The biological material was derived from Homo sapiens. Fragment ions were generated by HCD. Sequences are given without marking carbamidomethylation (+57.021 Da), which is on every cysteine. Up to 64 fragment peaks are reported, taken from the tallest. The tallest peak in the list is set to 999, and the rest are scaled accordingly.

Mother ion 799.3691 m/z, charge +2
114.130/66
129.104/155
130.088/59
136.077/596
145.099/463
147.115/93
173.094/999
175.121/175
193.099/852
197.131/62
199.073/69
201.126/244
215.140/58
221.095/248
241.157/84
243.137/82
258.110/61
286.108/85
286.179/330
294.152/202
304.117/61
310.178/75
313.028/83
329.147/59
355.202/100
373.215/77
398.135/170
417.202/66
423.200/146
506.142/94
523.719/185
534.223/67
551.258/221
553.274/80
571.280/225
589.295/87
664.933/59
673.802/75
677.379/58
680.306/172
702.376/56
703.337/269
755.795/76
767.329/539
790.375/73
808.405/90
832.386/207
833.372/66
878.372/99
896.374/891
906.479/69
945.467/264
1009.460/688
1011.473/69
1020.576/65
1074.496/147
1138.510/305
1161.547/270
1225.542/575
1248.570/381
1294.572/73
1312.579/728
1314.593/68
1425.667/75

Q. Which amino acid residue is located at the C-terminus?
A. Lysine, symbol K.

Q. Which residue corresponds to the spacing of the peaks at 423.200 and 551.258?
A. The difference is 128.058, which corresponds to glutamine (Q), residue mass 128.059.

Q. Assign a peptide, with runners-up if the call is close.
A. TALSSEIESEQEM[+15.9949]K
Estimated confidence: near certain
Alternatives: nothing close

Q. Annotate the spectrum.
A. 129.10 y1-H2O, 130.09 y1-NH3, 145.10 a2, 147.12 y1, 173.09 b2, 201.13 internal LS, 215.14 internal EI-CO, 243.14 internal EI, 258.11 internal EQ, 286.11 internal SSE-H2O, 286.18 b3, 294.15 y2, 304.12 internal SSE, 355.20 b4-H2O, 373.22 b4, 417.20 internal LSSE, 423.20 y3, 534.22 y4-NH3, 551.26 y4, 571.28 b6-H2O, 589.30 b6, 680.31 y5, 702.38 b7, 703.34 y6-CH4SO, 767.33 y6, 790.38 p-H2O(2+), 878.37 y7-H2O, 896.37 y7, 945.47 y8-CH4SO, 1009.46 y8, 1138.51 y9, 1161.55 y10-CH4SO, 1225.54 y10, 1248.57 y11-CH4SO, 1294.57 y11-H2O, 1312.58 y11, 1425.67 y12

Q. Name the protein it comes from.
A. Butyrophilin subfamily 3 member A2 (BTN3A2, P78410), residues 278 to 291.

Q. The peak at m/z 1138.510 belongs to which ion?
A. Ion: y9. m/z: 1138.510. Corresponds to the last 9 residues (EIESEQEMK), charge 1+.

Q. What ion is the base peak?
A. m/z 173.094, ion b2, the first 2 residues (TA), charge 1+.

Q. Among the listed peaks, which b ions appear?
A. b2, b3, b4, b6 and b7.